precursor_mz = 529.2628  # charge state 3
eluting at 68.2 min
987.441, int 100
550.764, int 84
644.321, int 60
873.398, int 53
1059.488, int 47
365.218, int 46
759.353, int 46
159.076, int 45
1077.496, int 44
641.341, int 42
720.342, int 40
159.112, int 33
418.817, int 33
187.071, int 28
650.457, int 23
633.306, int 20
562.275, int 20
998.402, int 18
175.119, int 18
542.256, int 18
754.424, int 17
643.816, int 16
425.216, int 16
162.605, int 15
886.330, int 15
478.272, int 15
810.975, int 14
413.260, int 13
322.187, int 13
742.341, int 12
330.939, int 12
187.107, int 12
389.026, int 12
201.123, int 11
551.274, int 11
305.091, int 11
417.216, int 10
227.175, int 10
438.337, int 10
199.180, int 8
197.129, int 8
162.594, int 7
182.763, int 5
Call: DAISVLNNDGQHFR
Match confidence: very strong, 99%
PTMs: none; Theoretical neutral mass: 1584.7645 Da; Bond coverage: 9 of 13; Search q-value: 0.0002; Residues whose order the peaks leave open: D1-A2, S4-V5, G10-H12
Labelled peaks:
987.441,y8
550.764,y9++
644.321,y5
873.398,y7
759.353,y6
159.076,a2
159.112,internal-SV-CO
187.071,b2
175.119,y1
542.256,y9-NH3++
643.816,y11++
322.187,y2
187.107,internal-SV
201.123,internal-IS

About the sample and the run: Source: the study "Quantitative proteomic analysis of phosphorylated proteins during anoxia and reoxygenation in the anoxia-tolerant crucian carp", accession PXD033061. Sample organism: Carassius carassius. The sample: material: brain; extract: phosphopeptides (TiO2 enrichment). The proteins had been digested by trypsin. The experiment used Q Exactive as its mass spectrometer.